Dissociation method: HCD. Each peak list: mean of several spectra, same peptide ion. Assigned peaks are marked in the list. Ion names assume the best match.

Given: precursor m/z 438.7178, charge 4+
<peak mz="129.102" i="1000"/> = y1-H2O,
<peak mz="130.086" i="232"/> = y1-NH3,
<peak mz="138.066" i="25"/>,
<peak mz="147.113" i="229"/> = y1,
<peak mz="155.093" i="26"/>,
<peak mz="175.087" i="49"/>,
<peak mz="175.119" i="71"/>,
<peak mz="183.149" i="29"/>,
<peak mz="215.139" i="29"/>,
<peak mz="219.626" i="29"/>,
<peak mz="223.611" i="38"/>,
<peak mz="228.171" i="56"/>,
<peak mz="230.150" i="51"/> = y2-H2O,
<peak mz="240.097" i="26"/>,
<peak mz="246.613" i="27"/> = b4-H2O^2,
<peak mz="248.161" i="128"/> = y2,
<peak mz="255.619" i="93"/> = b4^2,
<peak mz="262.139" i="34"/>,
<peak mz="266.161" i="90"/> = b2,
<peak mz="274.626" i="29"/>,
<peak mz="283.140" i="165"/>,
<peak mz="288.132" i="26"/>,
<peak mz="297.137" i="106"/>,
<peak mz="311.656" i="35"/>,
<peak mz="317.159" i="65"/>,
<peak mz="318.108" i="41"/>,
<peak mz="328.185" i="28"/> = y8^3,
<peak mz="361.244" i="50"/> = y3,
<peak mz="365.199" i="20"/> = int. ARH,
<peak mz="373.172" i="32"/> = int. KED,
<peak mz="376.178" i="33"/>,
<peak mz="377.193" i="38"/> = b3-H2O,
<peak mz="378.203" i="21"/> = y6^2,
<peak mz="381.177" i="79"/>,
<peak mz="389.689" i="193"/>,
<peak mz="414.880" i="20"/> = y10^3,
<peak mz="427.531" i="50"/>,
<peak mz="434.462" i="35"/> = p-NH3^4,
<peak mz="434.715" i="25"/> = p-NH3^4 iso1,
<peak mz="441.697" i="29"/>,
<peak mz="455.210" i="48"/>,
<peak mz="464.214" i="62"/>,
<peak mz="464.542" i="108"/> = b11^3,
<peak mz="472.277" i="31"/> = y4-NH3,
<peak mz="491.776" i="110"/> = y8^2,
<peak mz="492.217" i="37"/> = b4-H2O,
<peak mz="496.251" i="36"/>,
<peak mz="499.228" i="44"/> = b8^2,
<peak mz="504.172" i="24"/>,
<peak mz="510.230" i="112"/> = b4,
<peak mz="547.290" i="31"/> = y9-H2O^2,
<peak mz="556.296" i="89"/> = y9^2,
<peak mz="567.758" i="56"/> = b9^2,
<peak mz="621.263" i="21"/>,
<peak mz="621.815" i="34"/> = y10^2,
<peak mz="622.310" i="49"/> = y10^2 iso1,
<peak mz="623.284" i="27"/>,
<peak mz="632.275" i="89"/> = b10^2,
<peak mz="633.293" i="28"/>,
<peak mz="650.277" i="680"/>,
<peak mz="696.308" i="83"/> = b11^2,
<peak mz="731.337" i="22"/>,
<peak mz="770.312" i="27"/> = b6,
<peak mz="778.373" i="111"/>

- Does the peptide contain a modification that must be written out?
  No reportable modification.

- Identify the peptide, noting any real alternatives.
    HKEDMEARHEQLTK [0.99]

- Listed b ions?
  b2, b4, b6, b8, b9, b10 and b11.

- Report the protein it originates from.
  Uncharacterized protein YdcY (ydcY, P64455), residues 59 to 72.